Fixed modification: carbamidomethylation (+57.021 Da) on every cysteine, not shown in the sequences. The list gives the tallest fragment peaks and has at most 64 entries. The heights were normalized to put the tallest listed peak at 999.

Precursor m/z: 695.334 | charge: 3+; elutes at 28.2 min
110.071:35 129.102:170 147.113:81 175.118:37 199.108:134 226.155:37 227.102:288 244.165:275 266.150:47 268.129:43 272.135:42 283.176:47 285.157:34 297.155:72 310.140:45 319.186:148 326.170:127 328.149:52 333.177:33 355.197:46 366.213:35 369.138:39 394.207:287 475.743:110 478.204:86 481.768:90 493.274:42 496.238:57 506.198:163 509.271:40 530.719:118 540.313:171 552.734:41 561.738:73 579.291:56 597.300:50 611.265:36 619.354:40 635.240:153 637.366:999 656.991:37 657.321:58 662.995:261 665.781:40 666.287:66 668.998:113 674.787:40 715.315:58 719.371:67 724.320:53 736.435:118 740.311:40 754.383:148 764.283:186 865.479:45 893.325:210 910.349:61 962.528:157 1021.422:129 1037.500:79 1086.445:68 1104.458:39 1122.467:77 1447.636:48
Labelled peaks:
  147.113 y1 +K
  244.165 y2 +P
  540.313 y5 +PAQ
  637.366 y6 +P
  319.186 y6 2+
  736.435 y7 +V
  865.479 y8 +E
  962.528 y9 +P
  481.768 y9 2+
  369.138 b3 +(pyro)-QEQ
  506.198 b4 +H
  635.240 b5 +E
  764.283 b6 +E
  893.325 b7 +E
  1021.422 b8 +K
  1122.467 b9 +T
  561.738 b9 2+
  674.787 b11 2+ +PE
  1447.636 b12 +V
  724.320 b12 2+
  129.102 y1-H2O
  226.155 y2-H2O
  355.197 y3-NH3
  1104.458 b9-H2O
  552.734 b9-H2O 2+
  665.781 b11-H2O 2+
  715.315 b12-H2O 2+
  478.204 a4
  199.108 internal-TP
  227.102 internal-PE
  266.150 internal-PPA
  297.155 internal-PAQ
  310.140 internal-TPE-H2O
  326.170 internal-PEV
  328.149 internal-TPE
  394.207 internal-PPAQ
  110.071 imm H
Best hit: (pyro)-QEQHEEEKTPEVPPAQPK
Match confidence: 99%
Cleavages seen: 13 of 17 | Taxon: Homo sapiens | Order taken from the database: Q1-Q3, P14-Q16

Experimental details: The sample was taken from Homo sapiens. Sample details: clinical group: histologically normal; time: adult; material: B cells; extract: basic reversed-phase peptide fractionation; method: basic reversed-phase fractionation, LTQ Orbitrap Elite; fraction: 10. The digestion used trypsin. MS/MS fragmentation: HCD.